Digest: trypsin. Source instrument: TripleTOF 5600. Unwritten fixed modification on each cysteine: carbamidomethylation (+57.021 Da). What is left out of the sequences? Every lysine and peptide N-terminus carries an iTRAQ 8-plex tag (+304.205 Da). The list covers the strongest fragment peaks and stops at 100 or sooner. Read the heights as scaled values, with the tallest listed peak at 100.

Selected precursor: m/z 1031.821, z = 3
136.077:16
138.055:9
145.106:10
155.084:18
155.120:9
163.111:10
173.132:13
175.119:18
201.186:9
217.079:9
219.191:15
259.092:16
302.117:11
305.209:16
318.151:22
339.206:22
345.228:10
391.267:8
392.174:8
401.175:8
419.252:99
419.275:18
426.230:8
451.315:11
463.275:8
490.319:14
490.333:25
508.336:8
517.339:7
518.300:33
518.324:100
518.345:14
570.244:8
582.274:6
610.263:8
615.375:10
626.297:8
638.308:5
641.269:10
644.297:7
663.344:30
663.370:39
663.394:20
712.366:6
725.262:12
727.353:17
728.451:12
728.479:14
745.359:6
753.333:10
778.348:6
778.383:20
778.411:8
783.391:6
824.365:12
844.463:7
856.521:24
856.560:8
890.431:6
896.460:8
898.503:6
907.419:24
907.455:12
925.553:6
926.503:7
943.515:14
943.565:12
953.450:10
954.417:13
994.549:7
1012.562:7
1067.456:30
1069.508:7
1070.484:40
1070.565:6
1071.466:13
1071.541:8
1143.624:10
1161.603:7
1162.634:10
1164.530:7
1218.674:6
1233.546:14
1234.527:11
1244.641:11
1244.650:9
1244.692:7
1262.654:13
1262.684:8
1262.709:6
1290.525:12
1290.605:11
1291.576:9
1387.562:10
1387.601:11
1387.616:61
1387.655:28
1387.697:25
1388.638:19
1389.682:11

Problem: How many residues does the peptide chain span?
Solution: The peptide is 25 residues long.

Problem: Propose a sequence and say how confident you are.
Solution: NVPLQSSMTVTDEPGYYEDGNFGIR, probability 99%

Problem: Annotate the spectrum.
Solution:
* 175.119 = y1
* 345.228 = y3
* 663.370 = y6
* 778.383 = y7
* 907.419 = y8
* 1070.484 = y9
* 1233.546 = y10
* 1290.605 = y11
* 1387.616 = y12
* 419.252 = b1
* 518.324 = b2
* 615.375 = b3
* 728.451 = b4
* 856.521 = b5
* 943.565 = b6
* 1161.603 = b8
* 1262.684 = b9
* 890.431 = y8-NH3
* 1067.456 = y19-NH3^2+
* 925.553 = b6-H2O
* 926.503 = b6-NH3
* 1012.562 = b7-H2O
* 1143.624 = b8-H2O
* 1244.650 = b9-H2O
* 391.267 = a1
* 490.333 = a2
* 155.084 = internal PG
* 217.079 = internal TD
* 339.206 = internal PLQ
* 426.230 = internal PLQS
* 644.297 = internal PLQSSM
* 136.077 = imm(Y)
* 305.209 = intact tag
* 1388.638 = y12 isotope